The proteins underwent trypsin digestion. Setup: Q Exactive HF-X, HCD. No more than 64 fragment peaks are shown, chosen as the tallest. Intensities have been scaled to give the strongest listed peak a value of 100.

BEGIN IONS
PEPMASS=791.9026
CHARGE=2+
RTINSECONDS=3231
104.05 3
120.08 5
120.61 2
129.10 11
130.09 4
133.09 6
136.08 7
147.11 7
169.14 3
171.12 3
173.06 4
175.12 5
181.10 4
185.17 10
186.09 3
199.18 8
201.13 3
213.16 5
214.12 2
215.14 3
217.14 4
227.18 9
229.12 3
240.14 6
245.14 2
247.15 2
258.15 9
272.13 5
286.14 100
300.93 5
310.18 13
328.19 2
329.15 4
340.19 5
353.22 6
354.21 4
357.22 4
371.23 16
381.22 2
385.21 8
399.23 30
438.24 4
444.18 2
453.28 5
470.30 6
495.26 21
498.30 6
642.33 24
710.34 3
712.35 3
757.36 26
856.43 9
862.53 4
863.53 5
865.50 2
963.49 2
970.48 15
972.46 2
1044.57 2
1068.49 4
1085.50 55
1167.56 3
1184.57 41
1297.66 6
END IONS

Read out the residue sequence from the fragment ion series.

Precursor m/z 791.9026 at 2+ works out to 1581.791 Da neutral mass.

With water plus a proton (19.018) as the starting point, the y ladder from the C-terminus reads:
y1 147.11: +128.09 = K
y2 310.18: +163.07 = Y
y3 438.24: +128.06 = Q
y4 495.26: +57.02 = G
y5 642.33: +147.07 = F
y6 757.36: +115.03 = D
y7 856.43: +99.07 = V
y8 970.48: +114.05 = N
y9 1085.50: +115.02 = D
y10 1184.57: +99.07 = V
y11 1297.66: +113.09 = L/I
MH+ - last y ion: 285.14 = a gap that may be E + R, or V + W (this step gives no order)

b ions read from the N-terminal end; the starting point is a proton (1.007):
b2 173.06: +172.05 = a gap that may be D + G (this step gives no order)
b3 286.14: +113.08 = L/I
b4 399.23: +113.09 = L/I
b5 498.30: +99.07 = V

Reading, N- to C-terminus: [172.05]LLVDNVDFGQYK (unresolved stretches are given as masses). L = Leu or Ile.

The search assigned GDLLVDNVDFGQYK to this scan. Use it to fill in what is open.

172.05 = GD (calculated 172.048)
Calculated mass 1581.767 Da; observed 1581.791 Da.

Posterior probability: 99%
Identified fragments: 147.11 y1, 310.18 y2, 438.24 y3, 495.26 y4, 642.33 y5, 757.36 y6, 856.43 y7, 970.48 y8, 1085.50 y9, 1184.57 y10, 1297.66 y11, 173.06 b2, 286.14 b3, 399.23 b4, 498.30 b5, 129.10 y1-H2O, 130.09 y1-NH3, 1068.49 y9-NH3, 381.22 b4-H2O, 710.34 b7-NH3, 258.15 a3, 371.23 a4, 470.30 a5, 185.17 internal-LV-CO, 186.09 internal-GQ, 199.18 internal-LL-CO, 201.13 internal-DL-CO, 213.16 internal-LV, 214.12 internal-NV, 227.18 internal-LL, 229.12 internal-DL, 328.19 internal-LVD, 329.15 internal-VDN, 444.18 internal-DNVD, 120.08 imm. F, 136.08 imm. Y